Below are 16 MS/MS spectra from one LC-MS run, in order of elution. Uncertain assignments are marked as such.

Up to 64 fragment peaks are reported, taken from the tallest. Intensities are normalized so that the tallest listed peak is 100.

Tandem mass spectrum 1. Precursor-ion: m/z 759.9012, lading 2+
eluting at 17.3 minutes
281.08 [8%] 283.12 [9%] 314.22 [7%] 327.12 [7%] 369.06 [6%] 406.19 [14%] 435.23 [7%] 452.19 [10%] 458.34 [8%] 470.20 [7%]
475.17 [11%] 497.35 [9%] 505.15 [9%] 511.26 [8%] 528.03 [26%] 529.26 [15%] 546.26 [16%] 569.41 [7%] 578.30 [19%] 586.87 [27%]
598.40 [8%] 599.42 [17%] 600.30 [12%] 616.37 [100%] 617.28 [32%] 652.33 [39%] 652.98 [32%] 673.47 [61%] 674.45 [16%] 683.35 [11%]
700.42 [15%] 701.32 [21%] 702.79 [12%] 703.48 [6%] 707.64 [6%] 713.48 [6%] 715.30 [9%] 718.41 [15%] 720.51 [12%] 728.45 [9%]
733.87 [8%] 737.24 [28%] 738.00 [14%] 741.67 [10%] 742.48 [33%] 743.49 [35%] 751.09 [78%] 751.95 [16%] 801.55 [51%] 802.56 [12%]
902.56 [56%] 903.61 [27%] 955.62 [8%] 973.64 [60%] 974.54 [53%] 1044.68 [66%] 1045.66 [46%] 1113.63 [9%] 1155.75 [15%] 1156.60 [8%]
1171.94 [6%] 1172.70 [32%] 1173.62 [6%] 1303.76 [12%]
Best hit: not identified
Precursor neutral mass: 1517.788 Da

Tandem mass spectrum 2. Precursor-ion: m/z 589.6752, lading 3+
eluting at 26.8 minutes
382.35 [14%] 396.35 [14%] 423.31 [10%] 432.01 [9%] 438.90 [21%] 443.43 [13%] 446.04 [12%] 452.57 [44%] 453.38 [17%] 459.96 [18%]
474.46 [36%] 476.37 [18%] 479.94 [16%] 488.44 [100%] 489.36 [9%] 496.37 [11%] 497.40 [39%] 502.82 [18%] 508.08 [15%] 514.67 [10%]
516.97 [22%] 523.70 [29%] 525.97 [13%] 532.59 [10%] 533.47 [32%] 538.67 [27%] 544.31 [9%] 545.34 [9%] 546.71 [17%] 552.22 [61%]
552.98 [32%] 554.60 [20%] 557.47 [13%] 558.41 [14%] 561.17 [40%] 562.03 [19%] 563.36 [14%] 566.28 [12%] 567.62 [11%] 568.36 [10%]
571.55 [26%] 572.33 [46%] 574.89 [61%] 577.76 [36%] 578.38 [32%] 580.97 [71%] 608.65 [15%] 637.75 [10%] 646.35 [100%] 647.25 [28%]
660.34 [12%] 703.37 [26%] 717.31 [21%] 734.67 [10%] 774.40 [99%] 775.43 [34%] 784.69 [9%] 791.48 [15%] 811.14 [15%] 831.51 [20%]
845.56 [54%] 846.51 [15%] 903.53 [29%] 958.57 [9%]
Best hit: (cam)-EAKKPVVLAGAGINQSK 35%; alternatively EAK(cam)KPVVLAGAGINQSK 15%; alternatively EAKK(cam)PVVLAGAGINQSK 15%; alternatively E(cam)AKKPVVLAGAGINQSK 5%
Precursor neutral mass: 1766.004 Da
Ions assigned, assuming the first: y9(2+) = 423.31; y4 = 476.37; y10(2+) = 479.94; b9(2+) = 497.40; b10(2+) = 525.97; b11(2+) = 561.17; y6 = 646.35; y6+i = 647.25; b14(2+) = 703.37; y7 = 717.31; y8 = 774.40; y8+i = 775.43; b16(2+) = 811.14; y9 = 845.56; y9+i = 846.51; y10 = 958.57

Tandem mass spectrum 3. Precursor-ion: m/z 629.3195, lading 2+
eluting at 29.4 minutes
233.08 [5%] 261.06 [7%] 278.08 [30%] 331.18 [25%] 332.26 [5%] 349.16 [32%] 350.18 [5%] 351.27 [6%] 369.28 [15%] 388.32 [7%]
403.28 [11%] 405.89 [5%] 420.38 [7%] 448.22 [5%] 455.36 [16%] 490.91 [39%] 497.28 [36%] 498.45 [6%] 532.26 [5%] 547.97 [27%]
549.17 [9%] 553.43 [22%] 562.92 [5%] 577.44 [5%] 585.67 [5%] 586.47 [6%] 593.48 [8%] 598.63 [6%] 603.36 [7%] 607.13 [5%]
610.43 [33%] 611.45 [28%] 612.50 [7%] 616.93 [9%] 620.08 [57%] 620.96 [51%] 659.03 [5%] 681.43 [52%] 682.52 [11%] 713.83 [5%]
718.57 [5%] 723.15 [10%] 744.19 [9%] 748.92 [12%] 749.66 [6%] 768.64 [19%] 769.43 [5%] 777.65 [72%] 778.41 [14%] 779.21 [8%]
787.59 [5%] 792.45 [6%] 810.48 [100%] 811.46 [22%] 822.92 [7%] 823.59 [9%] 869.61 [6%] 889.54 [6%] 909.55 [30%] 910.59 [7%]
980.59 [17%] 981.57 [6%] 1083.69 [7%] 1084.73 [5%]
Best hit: YNAVEAIQH(cam)R 90%
Formula: C54H84N18O17 | Monoisotopic mass: 1256.6262 Da | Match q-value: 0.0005 | Precursor neutral mass: 1256.624 Da
Ions assigned: b2-NH3 = 261.06; b2 = 278.08; b3-H2O = 331.18; b3 = 349.16; b3+i = 350.18; y2-H2O = 351.27; y2 = 369.28; y6(2+) = 405.89; a4 = 420.38; b4 = 448.22; y7(2+) = 455.36; y8(2+) = 490.91; y3 = 497.28; y3+i = 498.45; y9(2+) = 547.97; b5 = 577.44; y4 = 610.43; parent-H2O(2+) = 620.08; y5 = 681.43; y5+i = 682.52; y6-H2O = 792.45; y6 = 810.48; y6+i = 811.46; b8 = 889.54; y7 = 909.55; y7+i = 910.59; y8 = 980.59; y8+i = 981.57; b9 = 1083.69; b9+i = 1084.73

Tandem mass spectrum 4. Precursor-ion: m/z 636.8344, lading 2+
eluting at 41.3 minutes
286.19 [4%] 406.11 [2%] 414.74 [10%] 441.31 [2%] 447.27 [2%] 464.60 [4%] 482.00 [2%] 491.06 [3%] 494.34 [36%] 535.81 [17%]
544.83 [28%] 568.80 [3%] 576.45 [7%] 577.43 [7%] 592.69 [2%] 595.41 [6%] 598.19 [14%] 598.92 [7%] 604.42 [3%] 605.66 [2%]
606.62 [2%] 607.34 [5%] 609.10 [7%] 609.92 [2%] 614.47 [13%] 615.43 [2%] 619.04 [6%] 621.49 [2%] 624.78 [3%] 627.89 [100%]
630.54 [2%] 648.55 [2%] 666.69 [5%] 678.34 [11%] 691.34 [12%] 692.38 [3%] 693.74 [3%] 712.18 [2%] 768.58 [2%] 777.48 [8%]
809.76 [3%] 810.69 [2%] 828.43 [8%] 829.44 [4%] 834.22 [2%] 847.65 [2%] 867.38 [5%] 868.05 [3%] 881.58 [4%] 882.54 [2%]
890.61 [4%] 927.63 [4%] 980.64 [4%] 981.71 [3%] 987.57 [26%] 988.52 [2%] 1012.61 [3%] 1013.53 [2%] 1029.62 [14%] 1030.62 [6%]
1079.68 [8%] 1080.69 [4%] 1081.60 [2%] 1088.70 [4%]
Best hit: IATPIVAC(cam)NE(cam)K 60%; alternatively IATPIVAC(cam)NEK(cam) 15%
Precursor neutral mass: 1271.654 Da
Ions assigned, assuming the first: b3 = 286.19; y3 = 447.27; y8(2+) = 494.34; y9-H2O(2+) = 535.81; y9(2+) = 544.83; b6 = 595.41; y4 = 607.34; parent-H2O(2+) = 627.89; b7-H2O = 648.55; y5 = 678.34; y6 = 777.48; y7 = 890.61; y8 = 987.57; y8+i = 988.52; y9 = 1088.70

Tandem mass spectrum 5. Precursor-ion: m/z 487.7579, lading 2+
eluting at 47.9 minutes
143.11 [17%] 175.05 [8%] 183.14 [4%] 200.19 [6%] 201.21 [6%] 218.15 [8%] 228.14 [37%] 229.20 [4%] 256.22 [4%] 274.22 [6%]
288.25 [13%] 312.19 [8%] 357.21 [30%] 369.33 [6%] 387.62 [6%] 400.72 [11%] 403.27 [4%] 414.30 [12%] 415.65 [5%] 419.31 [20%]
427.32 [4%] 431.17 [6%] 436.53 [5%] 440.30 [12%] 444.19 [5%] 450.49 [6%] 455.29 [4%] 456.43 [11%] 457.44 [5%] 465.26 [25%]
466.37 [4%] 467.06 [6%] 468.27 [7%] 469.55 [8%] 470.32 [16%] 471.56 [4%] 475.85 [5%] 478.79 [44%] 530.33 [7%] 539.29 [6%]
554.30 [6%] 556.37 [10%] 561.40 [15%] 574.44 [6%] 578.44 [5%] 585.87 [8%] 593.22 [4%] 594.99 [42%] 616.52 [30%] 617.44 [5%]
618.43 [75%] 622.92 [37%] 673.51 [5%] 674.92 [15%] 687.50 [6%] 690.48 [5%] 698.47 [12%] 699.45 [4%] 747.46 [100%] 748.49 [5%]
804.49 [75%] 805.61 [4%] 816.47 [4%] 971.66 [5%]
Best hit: (cam)-IGEGAAMLR 60%
Precursor neutral mass: 973.501 Da
Ions assigned: a1 = 143.11; y1 = 175.05; a2 = 200.19; b2 = 228.14; y2 = 288.25; b3 = 357.21; b4 = 414.30; y3 = 419.31; parent-H2O(2+) = 478.79; b6 = 556.37; y5 = 561.40; y6 = 618.43; b7 = 687.50; y7 = 747.46; y7+i = 748.49; y8 = 804.49; y8+i = 805.61

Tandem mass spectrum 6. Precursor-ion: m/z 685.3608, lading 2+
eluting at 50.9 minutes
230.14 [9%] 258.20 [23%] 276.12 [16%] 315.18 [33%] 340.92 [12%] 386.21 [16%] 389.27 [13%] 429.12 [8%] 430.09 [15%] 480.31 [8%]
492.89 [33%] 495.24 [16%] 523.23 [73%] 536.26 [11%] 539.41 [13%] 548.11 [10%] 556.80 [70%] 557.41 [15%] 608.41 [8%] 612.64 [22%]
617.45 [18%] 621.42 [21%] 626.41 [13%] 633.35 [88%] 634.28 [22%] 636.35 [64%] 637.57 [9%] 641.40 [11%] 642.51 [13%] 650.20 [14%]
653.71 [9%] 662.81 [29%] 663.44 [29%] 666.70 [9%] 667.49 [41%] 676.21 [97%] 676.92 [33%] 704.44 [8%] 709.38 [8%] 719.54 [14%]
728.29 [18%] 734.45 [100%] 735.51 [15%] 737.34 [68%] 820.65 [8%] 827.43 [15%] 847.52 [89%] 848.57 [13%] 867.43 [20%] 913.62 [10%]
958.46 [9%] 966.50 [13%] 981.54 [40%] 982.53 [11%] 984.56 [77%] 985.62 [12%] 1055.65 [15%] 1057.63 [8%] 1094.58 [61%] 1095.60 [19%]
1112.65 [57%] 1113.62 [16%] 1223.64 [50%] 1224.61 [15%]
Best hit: (cam)-AEGAHITPFIEK 75%
Precursor neutral mass: 1368.707 Da
Ions assigned: a2 = 230.14; b2 or y2-H2O = 258.20; y2 = 276.12; b3 = 315.18; b4 = 386.21; y3 = 389.27; y8(2+) = 492.89; a5 = 495.24; b5 = 523.23; y4 = 536.26; y10(2+) = 556.80; a6 = 608.41; y11(2+) = 621.42; y5 = 633.35; y5+i = 634.28; b6 = 636.35; parent-H2O(2+) = 676.21; a7 = 709.38; y6 = 734.45; y6+i = 735.51; b7 = 737.34; y7 = 847.52; y7+i = 848.57; b9 = 981.54; b9+i = 982.53; y8 = 984.56; y8+i = 985.62; y9 = 1055.65; b10 = 1094.58; y10 = 1112.65; y10+i = 1113.62; b11 = 1223.64

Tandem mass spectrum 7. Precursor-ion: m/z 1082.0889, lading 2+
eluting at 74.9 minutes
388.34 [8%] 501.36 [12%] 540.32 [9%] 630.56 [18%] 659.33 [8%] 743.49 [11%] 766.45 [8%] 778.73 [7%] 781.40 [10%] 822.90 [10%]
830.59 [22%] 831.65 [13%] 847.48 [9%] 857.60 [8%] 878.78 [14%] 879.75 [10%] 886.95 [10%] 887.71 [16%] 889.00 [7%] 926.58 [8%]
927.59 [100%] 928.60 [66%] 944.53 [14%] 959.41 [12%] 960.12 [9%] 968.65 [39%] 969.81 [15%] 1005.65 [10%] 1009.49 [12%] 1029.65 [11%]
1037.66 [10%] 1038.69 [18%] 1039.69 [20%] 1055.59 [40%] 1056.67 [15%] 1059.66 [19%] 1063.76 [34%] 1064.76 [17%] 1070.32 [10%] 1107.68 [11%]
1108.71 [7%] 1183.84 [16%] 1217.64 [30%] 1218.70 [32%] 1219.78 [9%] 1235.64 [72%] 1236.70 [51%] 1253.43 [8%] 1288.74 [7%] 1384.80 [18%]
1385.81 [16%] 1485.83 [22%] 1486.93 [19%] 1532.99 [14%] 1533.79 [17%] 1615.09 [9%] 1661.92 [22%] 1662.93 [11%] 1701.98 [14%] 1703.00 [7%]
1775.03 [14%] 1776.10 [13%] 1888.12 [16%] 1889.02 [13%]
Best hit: LIYASETSNKQPSIELLQK via the M+1 peak 99%
Formula: C96H160N24O32 | Monoisotopic mass: 2161.1630 Da | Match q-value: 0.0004 | Precursor neutral mass: 2162.163 Da (M+1 peak)
Ions assigned: y3 = 388.34; y4 = 501.36; y5 = 630.56; b6-H2O = 659.33; y6 = 743.49; y7 = 830.59; y7+i = 831.65; b8-H2O = 847.48; y16(2+) = 886.95; y8 = 927.59; y8+i = 928.60; b17(2+) = 944.53; y17(2+) = 968.65; y9-H2O = 1037.66; y9-NH3 = 1038.69; y9 = 1055.59; y9+i = 1056.67; b10 = 1107.68; b10+i = 1108.71; y10 = 1183.84; b11-H2O = 1217.64; b11-NH3 = 1218.70; b11-NH3+i = 1219.78; b11 = 1235.64; b11+i = 1236.70; y12 = 1384.80; y12+i = 1385.81; y13 = 1485.83; y13+i = 1486.93; b14 = 1532.99; b14+i = 1533.79; b15 = 1661.92; b15+i = 1662.93; y15 = 1701.98; y15+i = 1703.00; b16 = 1775.03; b16+i = 1776.10; b17 = 1888.12; b17+i = 1889.02

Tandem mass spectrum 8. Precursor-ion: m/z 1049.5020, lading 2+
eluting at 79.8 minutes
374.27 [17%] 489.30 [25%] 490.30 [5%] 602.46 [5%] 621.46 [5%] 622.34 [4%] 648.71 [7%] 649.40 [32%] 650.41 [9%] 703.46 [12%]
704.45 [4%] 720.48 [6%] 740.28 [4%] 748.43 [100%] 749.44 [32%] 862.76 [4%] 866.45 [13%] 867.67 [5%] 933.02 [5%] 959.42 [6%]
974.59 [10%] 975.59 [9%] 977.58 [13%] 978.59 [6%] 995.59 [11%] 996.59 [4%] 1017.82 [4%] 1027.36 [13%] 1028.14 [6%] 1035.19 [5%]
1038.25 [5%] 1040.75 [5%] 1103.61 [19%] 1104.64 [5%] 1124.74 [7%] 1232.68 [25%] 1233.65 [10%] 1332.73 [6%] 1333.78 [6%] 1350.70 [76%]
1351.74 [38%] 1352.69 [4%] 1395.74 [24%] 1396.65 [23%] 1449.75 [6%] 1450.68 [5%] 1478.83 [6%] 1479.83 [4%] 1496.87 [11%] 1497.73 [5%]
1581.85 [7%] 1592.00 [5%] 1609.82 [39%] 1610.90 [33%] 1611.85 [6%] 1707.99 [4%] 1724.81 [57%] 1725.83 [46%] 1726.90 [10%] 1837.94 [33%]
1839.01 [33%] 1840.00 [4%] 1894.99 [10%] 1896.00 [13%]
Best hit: unidentified
Precursor neutral mass: 2096.989 Da

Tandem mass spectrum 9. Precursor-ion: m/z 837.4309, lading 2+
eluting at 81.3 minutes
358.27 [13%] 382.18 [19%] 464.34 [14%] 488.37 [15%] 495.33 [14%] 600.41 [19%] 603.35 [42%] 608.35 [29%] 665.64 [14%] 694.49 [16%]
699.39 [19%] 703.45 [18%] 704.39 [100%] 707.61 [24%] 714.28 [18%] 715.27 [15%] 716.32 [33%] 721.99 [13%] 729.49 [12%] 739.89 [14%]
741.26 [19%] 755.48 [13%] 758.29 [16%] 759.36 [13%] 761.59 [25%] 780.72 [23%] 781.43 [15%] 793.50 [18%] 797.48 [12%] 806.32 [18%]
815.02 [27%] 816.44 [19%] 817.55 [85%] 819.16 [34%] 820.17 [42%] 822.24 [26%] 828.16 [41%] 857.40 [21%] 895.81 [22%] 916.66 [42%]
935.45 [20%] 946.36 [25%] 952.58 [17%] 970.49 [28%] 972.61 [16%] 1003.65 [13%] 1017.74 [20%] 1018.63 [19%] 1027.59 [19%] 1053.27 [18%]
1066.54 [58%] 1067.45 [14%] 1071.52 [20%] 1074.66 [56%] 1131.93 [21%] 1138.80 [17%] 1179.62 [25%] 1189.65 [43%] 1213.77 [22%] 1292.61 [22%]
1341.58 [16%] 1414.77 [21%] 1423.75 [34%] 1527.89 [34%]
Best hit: LENQDGTVITN(deam)DILK 95%
Formula: C71H120N18O28 | Monoisotopic mass: 1672.8519 Da | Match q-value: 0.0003 | Precursor neutral mass: 1672.847 Da
Ions assigned: y4 = 488.37; b5 = 600.41; y5 = 603.35; y6 = 704.39; y13(2+) = 716.32; b7-NH3 = 741.26; b7 = 758.29; y7 = 817.55; parent-H2O(2+) = 828.16; b8 = 857.40; y8 = 916.66; b9-H2O = 952.58; b9 = 970.49; y9 = 1017.74; b10 = 1071.52; y10 = 1074.66; y11 = 1189.65; b13 or y13-NH3 = 1414.77; b14 = 1527.89

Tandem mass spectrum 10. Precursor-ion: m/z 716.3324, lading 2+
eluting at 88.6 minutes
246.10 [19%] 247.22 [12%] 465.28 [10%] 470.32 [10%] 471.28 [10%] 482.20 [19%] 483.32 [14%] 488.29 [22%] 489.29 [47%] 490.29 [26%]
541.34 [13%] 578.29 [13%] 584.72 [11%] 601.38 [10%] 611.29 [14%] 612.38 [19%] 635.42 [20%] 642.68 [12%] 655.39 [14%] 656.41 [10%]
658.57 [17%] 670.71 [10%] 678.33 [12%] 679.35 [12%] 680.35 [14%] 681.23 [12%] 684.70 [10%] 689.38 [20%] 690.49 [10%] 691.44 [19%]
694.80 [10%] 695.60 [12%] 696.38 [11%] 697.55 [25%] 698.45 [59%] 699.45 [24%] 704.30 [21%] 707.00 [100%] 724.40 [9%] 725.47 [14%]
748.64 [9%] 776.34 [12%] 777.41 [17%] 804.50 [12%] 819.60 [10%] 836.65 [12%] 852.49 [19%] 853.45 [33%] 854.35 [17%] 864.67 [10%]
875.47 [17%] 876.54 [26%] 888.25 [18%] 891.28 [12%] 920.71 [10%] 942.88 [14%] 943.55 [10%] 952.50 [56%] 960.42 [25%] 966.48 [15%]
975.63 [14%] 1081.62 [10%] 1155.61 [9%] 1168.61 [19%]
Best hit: unassigned
Precursor neutral mass: 1430.650 Da

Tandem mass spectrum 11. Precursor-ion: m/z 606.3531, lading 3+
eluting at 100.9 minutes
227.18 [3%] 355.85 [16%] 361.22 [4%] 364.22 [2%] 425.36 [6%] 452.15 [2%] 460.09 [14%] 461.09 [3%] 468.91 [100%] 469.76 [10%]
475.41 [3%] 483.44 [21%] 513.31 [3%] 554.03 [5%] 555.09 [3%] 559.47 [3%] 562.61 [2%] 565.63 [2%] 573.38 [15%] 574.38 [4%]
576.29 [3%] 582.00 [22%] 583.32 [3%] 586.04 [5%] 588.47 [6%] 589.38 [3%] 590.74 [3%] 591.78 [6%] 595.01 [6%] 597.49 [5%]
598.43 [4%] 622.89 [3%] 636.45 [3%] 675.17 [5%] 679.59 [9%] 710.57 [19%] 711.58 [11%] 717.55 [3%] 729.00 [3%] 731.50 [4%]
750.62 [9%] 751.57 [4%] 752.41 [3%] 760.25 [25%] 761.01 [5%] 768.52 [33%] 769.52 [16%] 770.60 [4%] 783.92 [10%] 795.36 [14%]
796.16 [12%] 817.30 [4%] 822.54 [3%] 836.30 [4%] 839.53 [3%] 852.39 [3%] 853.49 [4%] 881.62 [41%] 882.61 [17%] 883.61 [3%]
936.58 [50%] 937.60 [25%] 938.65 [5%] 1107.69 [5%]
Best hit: (cam)-KLGIELGIPEHLVWR 50%; alternatively K(cam)LGIELGIPEHLVWR 15%; alternatively KLGIE(cam)LGIPEHLVWR 5%
Precursor neutral mass: 1816.037 Da
Ions assigned, assuming the first: y5(2+) = 355.85; y2 = 361.22; y3 or y7-H2O(2+) = 460.09; y7(2+) = 468.91; y9(2+) = 554.03; y4 = 573.38; y4+i = 574.38; b11(2+) = 622.89; y11(2+) = 675.17; b12(2+) = 679.59; y5 = 710.57; b13(2+) = 729.00; y12(2+) = 731.50; y13(2+) = 760.25; b7 = 768.52; b7+i = 769.52; y6 = 839.53; b8 = 881.62; b8+i = 882.61; y7 = 936.58; y7+i = 937.60; b10 = 1107.69

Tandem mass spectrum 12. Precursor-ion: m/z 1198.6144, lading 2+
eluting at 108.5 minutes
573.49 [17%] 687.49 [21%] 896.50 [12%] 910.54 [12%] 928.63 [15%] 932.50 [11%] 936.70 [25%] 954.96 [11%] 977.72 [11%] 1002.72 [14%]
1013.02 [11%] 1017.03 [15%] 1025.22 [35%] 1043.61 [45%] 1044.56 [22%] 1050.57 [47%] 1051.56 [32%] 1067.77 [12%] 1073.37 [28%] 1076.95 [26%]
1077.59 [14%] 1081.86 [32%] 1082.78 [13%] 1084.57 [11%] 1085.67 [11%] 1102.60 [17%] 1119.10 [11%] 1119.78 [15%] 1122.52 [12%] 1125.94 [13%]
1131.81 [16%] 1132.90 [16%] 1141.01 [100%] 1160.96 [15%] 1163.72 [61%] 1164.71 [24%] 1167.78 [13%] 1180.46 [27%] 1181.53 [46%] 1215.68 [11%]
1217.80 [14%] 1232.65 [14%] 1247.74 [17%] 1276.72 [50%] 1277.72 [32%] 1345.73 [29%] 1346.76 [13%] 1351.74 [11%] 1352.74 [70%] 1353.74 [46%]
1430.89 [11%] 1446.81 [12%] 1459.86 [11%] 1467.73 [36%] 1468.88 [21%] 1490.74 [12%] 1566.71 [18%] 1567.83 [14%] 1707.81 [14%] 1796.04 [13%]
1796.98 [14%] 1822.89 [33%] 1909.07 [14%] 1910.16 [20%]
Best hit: DKGADITKVDGFNQSMDLLLSK via the M+1 peak 98%
Formula: C103H171N27O36S | Monoisotopic mass: 2394.2101 Da | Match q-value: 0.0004 | Precursor neutral mass: 2395.214 Da (M+1 peak)
Ions assigned: y5 = 573.49; b9-H2O = 910.54; b9 = 928.63; y17(2+) = 954.96; b19(2+) = 1025.22; b10 = 1043.61; b10+i = 1044.56; y20-H2O(2+) = 1067.77; b20(2+) = 1081.86; y21(2+) = 1141.01; b12 = 1247.74; y12 = 1352.74; y12+i = 1353.74; y13 = 1467.73; y13+i = 1468.88; y14 = 1566.71; y14+i = 1567.83; b16 = 1707.81; y16 = 1796.04; y16+i = 1796.98; b17 = 1822.89; y17 = 1909.07; y17+i = 1910.16

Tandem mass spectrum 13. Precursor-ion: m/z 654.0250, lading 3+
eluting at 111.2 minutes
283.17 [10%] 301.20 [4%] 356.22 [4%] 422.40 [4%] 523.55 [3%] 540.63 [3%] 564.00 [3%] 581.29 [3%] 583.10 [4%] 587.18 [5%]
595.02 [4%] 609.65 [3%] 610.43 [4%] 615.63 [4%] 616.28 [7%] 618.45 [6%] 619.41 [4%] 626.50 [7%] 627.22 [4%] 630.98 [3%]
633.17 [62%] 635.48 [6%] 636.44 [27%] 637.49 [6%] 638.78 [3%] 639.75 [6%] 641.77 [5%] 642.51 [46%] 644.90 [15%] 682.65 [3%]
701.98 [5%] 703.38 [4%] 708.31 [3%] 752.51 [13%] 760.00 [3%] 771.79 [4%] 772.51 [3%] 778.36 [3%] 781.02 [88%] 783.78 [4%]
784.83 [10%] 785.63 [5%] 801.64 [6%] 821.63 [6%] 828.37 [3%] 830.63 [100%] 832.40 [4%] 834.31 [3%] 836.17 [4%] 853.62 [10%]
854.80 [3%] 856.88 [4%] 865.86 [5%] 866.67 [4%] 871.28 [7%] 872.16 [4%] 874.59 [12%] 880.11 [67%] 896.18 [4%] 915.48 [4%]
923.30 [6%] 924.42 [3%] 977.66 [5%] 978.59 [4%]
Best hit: (cam)-GSVVGTTLVAETVKDLEGK 35%
Precursor neutral mass: 1959.053 Da
Ions assigned: b3-H2O = 283.17; b3 = 301.20; b13(2+) = 636.44; y12-H2O(2+) = 642.51; y14(2+) = 752.51; y15(2+) = 781.02; y16(2+) = 830.63; b9-H2O = 853.62; b9-H2O+i = 854.80; y17(2+) = 880.11

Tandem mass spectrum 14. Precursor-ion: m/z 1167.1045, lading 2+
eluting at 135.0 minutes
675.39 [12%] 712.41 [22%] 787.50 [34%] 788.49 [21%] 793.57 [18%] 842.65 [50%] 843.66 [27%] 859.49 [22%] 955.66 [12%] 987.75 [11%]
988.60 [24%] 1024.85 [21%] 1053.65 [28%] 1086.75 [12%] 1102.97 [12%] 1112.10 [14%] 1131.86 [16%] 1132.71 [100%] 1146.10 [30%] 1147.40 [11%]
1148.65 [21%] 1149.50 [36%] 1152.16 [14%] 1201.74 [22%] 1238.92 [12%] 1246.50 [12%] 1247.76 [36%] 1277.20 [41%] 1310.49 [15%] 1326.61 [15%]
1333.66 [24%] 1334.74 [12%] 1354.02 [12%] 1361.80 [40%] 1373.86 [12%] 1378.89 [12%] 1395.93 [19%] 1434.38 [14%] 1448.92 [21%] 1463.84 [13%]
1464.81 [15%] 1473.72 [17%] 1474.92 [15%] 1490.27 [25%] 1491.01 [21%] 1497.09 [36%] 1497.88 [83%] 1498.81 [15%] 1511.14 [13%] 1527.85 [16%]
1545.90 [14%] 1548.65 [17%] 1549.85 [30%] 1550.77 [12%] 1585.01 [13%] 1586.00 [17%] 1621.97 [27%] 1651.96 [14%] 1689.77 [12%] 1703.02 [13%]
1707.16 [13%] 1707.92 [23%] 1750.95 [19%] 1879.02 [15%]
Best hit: (cam)-VANIQEFLNDPLEIEEFKK 45%
Precursor neutral mass: 2332.194 Da
Ions assigned: b6 = 712.41; y6 = 793.57; b7 = 859.49; b8-NH3 = 955.66; y17(2+) = 1053.65; b9 = 1086.75; y9 = 1132.71; b10 = 1201.74; y10 = 1247.76; y11 = 1361.80; y13 = 1621.97; y14 = 1750.95; y15 = 1879.02

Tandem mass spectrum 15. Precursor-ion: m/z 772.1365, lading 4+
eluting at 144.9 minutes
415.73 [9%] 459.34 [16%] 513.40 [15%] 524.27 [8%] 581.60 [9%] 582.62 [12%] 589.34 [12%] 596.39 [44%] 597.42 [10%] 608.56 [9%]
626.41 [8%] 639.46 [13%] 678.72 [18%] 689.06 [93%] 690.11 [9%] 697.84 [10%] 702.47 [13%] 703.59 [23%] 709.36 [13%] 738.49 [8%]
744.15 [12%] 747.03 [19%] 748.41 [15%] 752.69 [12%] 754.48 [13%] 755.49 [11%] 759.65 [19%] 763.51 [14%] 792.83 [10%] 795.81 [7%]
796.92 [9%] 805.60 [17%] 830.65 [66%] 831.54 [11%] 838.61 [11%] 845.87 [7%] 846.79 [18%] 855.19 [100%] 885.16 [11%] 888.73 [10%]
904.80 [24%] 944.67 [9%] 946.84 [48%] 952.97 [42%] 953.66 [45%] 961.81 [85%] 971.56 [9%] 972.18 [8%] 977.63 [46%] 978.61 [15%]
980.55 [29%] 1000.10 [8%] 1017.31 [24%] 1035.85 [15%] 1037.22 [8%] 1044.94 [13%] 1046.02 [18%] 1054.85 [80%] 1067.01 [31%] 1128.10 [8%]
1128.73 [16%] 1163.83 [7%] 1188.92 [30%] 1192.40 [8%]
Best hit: RPDYINAFWNVVNWEKVN(deam)ELYNATK via the M+1 peak 70%; alternatively RPDYINAFWNVVN(deam)WEKVNELYNATK via the M+1 peak 20%
Precursor neutral mass: 3084.517 Da (M+1 peak)
Ions assigned, assuming the first: b9(2+) = 582.62; y5 = 596.39; y5+i = 597.42; b10(2+) = 639.46; b11(2+) = 689.06; y6 = 709.36; b12(2+) = 738.49; y12(2+) = 748.41; b6 = 759.65; b13(2+) = 795.81; y13(2+) = 805.60; b7 = 830.65; b7+i = 831.54; y7 = 838.61; y14(2+) = 855.19; b14(2+) = 888.73; y15(2+) = 904.80; b23(3+) = 946.84; b15(2+) = 952.97; y8 = 953.66; y16(2+) = 961.81; b8 = 977.63; b8+i = 978.61; b16(2+) = 1017.31; y17(2+) = 1054.85; b17(2+) = 1067.01; y18(2+) = 1128.10; b19(2+) = 1188.92

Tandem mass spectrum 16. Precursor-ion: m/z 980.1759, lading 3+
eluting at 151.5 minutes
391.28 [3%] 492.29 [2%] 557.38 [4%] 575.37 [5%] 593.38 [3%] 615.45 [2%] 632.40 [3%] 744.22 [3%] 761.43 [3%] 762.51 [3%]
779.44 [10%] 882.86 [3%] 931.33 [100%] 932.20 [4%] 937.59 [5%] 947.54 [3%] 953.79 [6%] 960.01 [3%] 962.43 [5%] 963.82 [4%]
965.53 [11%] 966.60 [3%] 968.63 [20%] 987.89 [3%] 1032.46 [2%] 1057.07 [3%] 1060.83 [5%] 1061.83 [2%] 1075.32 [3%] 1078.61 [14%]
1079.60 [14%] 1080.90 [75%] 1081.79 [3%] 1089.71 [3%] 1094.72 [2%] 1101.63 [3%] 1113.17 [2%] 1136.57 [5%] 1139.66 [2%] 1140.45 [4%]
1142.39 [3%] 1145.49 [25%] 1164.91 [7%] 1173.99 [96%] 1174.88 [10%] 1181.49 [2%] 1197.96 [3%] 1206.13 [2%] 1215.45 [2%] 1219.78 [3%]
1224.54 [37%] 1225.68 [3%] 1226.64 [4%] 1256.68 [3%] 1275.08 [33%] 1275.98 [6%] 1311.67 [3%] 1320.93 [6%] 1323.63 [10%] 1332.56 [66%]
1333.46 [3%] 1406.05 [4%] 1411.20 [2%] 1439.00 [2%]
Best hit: (cam)-AFDTTGEWLPQETLDTIKEYLIAVK 70%
Precursor neutral mass: 2937.506 Da
Ions assigned: b3 = 391.28; b4 = 492.29; b5-H2O = 575.37; b5 = 593.38; b6-H2O = 632.40; b7-H2O = 761.43; b7 = 779.44; y16(2+) = 931.33; b8-H2O = 947.54; y8 = 963.82; b8 = 965.53; b8+i = 966.60; y17(2+) = 987.89; b9 = 1078.61; y18(2+) = 1080.90; y19(2+) = 1145.49; y20(2+) = 1173.99; y21(2+) = 1224.54; y22(2+) = 1275.08; y23-H2O(2+) or y23-NH3(2+) = 1323.63; y23(2+) = 1332.56

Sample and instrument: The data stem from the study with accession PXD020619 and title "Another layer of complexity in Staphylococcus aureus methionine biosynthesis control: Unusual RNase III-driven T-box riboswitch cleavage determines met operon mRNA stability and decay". Taxon: Staphylococcus aureus subsp. aureus str. Newman. Enzymatic digestion was performed using trypsin. Fragmentation type: CID. Fragment tolerance: 0.5 m/z.